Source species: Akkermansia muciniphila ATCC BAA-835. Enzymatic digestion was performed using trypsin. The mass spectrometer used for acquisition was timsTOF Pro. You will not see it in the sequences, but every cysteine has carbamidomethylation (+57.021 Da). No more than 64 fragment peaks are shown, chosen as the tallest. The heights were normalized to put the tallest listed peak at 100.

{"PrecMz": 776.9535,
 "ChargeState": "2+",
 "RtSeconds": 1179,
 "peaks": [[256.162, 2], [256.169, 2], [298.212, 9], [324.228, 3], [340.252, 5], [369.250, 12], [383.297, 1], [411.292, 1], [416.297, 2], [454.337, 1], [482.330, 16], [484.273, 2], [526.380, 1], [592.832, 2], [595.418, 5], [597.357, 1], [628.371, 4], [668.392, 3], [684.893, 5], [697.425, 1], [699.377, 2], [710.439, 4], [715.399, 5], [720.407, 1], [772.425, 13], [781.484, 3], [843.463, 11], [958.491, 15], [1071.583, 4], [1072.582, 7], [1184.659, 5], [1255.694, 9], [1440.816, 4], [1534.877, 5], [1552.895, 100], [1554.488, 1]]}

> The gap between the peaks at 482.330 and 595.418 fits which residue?
The step is 113.088; leucine or isoleucine (L/I) has residue mass 113.084 and matches it.

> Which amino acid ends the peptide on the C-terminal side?
That is arginine (R).

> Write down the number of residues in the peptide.
The peptide is 15 residues long.

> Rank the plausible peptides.
1. IALALLDAGSPDLKR, 0.99

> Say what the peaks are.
[(298.21, "b_3"), (369.25, "b_4"), (411.29, "LALL internal"), (416.30, "y_3"), (454.34, "a_5"), (482.33, "b_5"), (592.83, "y_11^2"), (595.42, "b_6"), (628.37, "y_5"), (684.89, "y_13^2"), (710.44, "b_7"), (715.40, "y_6"), (720.41, "y_14^2"), (772.43, "y_7"), (781.48, "b_8"), (843.46, "y_8"), (958.49, "y_9"), (1071.58, "y_10"), (1184.66, "y_11"), (1255.69, "y_12"), (1552.90, "parent")]